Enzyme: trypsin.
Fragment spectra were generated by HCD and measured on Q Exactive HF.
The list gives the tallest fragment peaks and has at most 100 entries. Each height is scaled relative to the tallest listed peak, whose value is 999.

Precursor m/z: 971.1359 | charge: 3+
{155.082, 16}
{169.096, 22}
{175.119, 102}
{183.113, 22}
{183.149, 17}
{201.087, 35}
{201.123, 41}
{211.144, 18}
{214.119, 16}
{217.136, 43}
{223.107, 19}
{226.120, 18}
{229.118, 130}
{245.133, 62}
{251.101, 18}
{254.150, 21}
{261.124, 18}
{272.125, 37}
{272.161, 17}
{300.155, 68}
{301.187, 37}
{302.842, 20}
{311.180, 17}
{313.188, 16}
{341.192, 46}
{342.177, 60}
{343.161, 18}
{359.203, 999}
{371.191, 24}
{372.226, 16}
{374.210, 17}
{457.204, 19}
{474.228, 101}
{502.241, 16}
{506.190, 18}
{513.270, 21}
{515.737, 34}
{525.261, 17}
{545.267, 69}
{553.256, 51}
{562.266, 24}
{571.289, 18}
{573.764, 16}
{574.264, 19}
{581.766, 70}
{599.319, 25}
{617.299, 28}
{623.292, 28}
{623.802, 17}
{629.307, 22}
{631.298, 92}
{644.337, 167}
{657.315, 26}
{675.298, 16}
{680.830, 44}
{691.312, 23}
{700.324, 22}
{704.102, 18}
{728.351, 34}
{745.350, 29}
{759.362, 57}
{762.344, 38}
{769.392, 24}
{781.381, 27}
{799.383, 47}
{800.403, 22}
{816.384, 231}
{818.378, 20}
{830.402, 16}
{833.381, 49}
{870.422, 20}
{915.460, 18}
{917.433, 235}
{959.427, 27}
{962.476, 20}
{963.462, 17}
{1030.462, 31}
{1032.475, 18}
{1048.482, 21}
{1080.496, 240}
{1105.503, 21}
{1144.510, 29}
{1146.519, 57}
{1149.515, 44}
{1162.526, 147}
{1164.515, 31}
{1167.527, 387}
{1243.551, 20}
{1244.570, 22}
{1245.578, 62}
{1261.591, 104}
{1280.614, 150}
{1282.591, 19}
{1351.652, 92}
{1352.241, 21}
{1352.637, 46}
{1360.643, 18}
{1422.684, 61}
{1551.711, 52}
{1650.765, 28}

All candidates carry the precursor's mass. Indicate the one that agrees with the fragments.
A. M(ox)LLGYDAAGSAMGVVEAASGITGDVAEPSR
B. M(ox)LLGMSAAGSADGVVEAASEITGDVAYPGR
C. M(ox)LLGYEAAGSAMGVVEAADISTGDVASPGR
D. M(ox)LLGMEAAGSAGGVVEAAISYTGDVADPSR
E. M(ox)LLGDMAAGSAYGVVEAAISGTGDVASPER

D fits best.

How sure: good, 90%
Next best: MLLGM(ox)EAAGSAGGVVEAAISYTGDVADPSR - speculative, 10%
Identified fragments (best match):
y3	359.203
y11	1167.527
y10	1080.496
y9	917.433
y8	816.384
y6	644.337
y12	1280.614
b13	1162.526
internal-VE	229.118
b14	1261.591
y1	175.119
y4	474.228
y13	1351.652
y5	545.267
internal-VEA	300.155
y14	1422.684
y3-NH3	342.177
y7	759.362
y15	1551.711
b8	833.381
y3-H2O	341.192
y11-H2O	1149.515
internal-IS	201.123
b7	762.344
internal-EAA	272.125
internal-EA	201.087
b11-H2O	1030.462
b13-H2O	1144.510
b10-H2O	959.427
b5	562.266
b8-CH4SO	769.392
internal-VEAA	371.191
b6	691.312
internal-IS-H2O	183.113
b11	1048.482
b12	1105.503
internal-AIS-H2O	254.150
internal-SY-CO	223.107
y4-NH3	457.204
internal-SY	251.101
b15	1360.643
internal-GDVA	343.161
b2	261.124
internal-AIS	272.161
b3	374.210
internal-GGV	214.119
internal-GGVV	313.188